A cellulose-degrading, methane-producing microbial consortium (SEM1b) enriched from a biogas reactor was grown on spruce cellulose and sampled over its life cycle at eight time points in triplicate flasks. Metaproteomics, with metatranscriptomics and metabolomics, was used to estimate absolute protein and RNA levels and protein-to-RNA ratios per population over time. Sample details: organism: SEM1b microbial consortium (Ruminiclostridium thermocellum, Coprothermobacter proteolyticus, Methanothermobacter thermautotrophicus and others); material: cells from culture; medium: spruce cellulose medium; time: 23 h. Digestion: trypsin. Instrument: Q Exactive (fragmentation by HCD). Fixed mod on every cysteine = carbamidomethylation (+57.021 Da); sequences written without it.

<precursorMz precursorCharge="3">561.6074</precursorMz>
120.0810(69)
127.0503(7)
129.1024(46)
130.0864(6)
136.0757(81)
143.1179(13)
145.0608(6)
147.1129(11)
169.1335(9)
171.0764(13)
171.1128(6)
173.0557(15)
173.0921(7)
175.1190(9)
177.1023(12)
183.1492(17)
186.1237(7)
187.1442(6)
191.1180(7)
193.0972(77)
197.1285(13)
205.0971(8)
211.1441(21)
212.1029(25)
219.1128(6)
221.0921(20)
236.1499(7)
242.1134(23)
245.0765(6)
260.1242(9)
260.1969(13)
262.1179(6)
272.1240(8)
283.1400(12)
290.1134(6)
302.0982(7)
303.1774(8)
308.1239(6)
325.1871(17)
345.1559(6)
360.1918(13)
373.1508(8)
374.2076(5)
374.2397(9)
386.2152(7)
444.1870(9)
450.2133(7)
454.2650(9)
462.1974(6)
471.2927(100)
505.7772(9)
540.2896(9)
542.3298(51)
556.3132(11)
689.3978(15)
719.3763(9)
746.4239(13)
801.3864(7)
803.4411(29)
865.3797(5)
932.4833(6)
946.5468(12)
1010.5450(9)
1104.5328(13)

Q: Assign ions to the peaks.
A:
147.1129	y1
260.1969	y2
374.2397	y3
471.2927	y4
236.1499	y4++
542.3298	y5
689.3978	y6
746.4239	y7
803.4411	y8
932.4833	y9
1104.5328	y11
221.0921	b2
308.1239	b3
129.1024	y1-H2O
130.0864	y1-NH3
454.2650	y4-NH3
290.1134	b3-H2O
462.1974	b5-H2O
193.0972	a2
143.1179	int(AV-CO)
145.0608	int(GD-CO)
171.1128	int(AV)
173.0557	int(GD)
173.0921	int(TA)
177.1023	int(GF-CO)
191.1180	int(FA-CO)
205.0971	int(GF)
212.1029	int(PN)
219.1128	int(FA)
242.1134	int(STA-H2O)
245.0765	int(DE)
260.1242	int(STA)
262.1179	int(GGF)
272.1240	int(VGD)
283.1400	int(APN)
302.0982	int(GDE)
325.1871	int(PNL)
120.0810	imm(F)
136.0757	imm(Y)

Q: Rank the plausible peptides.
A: GYSTAVGDEGGFAPNLK, 99%